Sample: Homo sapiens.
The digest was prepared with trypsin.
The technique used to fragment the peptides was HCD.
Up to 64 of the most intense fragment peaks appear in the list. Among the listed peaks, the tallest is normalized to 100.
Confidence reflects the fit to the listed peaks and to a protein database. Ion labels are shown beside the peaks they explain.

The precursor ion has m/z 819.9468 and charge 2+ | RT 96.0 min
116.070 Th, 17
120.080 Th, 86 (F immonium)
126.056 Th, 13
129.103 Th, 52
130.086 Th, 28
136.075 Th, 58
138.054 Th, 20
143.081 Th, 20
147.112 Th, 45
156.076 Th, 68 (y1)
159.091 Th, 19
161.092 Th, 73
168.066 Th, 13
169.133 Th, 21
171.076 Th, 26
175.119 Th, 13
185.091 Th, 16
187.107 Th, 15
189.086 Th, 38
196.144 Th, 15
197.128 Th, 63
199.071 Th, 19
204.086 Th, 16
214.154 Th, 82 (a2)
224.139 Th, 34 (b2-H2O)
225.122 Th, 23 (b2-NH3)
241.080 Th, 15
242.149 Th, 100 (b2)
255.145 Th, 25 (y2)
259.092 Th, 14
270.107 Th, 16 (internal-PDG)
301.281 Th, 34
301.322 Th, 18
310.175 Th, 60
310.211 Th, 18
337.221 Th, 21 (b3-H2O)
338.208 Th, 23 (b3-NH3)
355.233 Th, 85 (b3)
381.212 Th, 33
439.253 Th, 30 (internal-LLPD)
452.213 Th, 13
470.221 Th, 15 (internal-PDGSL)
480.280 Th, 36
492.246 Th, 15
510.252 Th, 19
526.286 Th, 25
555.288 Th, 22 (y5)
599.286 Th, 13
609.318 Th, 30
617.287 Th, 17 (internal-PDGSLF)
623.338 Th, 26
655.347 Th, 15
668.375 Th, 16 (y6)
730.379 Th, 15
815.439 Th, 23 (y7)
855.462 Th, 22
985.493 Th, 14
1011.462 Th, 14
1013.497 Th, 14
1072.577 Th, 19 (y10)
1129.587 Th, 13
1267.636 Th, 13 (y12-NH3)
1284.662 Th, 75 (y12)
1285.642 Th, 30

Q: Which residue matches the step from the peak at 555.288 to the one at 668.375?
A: That is a gap of 113.087, so it matches leucine or isoleucine (L/I) (residue mass 113.084).

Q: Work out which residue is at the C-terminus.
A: Histidine, H.

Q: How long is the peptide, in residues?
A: A total of 15 residues.

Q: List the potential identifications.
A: QLLPDGSLFISNVVH (almost certain)